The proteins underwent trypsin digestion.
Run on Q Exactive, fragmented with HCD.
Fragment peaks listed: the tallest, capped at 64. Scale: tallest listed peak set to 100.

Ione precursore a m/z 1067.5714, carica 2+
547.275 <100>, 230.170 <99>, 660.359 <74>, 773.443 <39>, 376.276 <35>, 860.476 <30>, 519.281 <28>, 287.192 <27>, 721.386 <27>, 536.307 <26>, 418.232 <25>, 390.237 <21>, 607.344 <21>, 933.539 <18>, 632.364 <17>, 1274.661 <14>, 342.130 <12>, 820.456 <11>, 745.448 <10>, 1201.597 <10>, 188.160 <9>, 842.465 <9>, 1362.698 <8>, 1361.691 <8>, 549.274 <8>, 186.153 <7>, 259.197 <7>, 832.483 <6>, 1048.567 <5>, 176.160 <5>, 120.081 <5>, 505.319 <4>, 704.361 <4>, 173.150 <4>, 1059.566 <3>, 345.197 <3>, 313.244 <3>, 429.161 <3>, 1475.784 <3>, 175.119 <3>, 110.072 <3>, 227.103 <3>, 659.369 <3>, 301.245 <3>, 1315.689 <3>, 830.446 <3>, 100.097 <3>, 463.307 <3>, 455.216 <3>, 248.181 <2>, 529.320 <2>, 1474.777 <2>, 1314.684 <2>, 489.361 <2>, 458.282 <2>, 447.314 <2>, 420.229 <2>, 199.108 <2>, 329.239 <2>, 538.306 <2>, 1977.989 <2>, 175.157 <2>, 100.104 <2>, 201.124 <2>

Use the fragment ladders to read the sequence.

The precursor m/z of 1067.5714 at charge 2+ translates to a neutral mass of 2133.128 Da.

Here is the y series, read from the C-terminus and starting from water plus a proton (19.018):
y1 376.276: +357.258 = K(+229.16)
y2 536.307: +160.031 = C(+57.02)
y3 607.344: +71.037 = A
y4 721.386: +114.042 = N
y5 820.456: +99.070 = V
y6 933.539: +113.083 = L/I
y7 1048.567: +115.028 = D
y9 1274.661: +226.094 = possibly E + P
y10 1361.691: +87.030 = S
y11 1474.777: +113.086 = L/I
Step from the final y ion to the whole peptide (MH+): 659.36 = a stretch that the mass alone does not identify

b ladder, read from the N-terminal end, beginning with a proton (1.007):
b1 287.192: +286.185 = G with the terminal +229.16
b2 418.232: +131.040 = M
b3 547.275: +129.043 = E
b4 660.359: +113.084 = L/I
b5 773.443: +113.084 = L/I
b6 860.476: +87.033 = S
b 1201.597: +341.121 = a stretch that the mass alone does not identify
b 1314.684: +113.087 = L/I

Reading, N- to C-terminus: [+229.1629]-GMELLS[226.094 Da]DLVNAC[+57.0215]K[+229.1629] (unresolved stretches are given as masses). Each L may be isoleucine.

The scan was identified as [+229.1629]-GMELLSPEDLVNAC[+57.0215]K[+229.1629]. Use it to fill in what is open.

PE weighs 226.095, for the gap of 226.094.
Whole peptide: calculated 2133.122 Da, measured 2133.128.

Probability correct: 99%
Assigned peaks:
- 376.28: y1+ +K[+229.1629]
- 536.31: y2+ +C[+57.0215]
- 607.34: y3+ +A
- 721.39: y4+ +N
- 820.46: y5+ +V
- 933.54: y6+ +L
- 1048.57: y7+ +D
- 1274.66: y9+ +PE
- 1361.69: y10+ +S
- 1474.78: y11+ +L
- 287.19: b1+ +[+229.1629]-G
- 418.23: b2+ +M
- 547.28: b3+ +E
- 660.36: b4+ +L
- 773.44: b5+ +L
- 860.48: b6+ +S
- 1201.60: b9+ +PED
- 1314.68: b10+ +L
- 704.36: y4-NH3+
- 842.47: b6-H2O+
- 259.20: a1+
- 390.24: a2+
- 519.28: a3+
- 632.36: a4+
- 745.45: a5+
- 832.48: a6+
- 199.11: int(PE-CO)
- 201.12: int(LS)
- 227.10: int(PE)
- 342.13: int(PED)
- 429.16: int(SPED)
- 455.22: int(PEDL)
- 230.17: whole tag
- 1315.69: b10+ 13C
- 1362.70: y10+ 13C
- 1475.78: y11+ 13C